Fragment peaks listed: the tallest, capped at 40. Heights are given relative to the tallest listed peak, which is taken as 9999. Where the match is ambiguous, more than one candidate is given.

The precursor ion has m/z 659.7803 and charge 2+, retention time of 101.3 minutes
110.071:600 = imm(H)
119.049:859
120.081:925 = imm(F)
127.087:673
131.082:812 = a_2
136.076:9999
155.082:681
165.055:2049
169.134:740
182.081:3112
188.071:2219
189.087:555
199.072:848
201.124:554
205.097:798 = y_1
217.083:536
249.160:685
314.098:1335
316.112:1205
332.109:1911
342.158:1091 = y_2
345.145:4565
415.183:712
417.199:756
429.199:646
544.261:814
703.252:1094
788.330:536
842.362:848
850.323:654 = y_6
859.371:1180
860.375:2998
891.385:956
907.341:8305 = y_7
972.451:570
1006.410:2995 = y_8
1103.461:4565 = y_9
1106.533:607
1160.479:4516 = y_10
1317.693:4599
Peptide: SAGPVGDDMFHW
Match probability: 99%
Elemental formula: C59H79N15O18S; Matched intensity: 34%; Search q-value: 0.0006; Residues whose order the peaks leave open: S1-A2, D7-F10
Apparently also in the isolation window: DTDIVDEAIYY (2+, m/z 658.80): y_1 182.081, b_2 217.083, b_3 332.109, y_2 345.145, b_5 544.261, b_7 788.330, b_8 859.371, b_9 972.451

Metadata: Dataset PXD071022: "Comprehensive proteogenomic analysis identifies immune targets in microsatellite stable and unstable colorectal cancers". In terms of species, the sample is from Homo sapiens. Recorded for this sample: material: primary tumor tissue (colon); clinical group: colorectal adenocarcinoma; extract: HLA class I peptides (W6/32 immunoprecipitation). These peptides were analyzed without prior protease digestion. The instrument in this experiment was Orbitrap Ascend.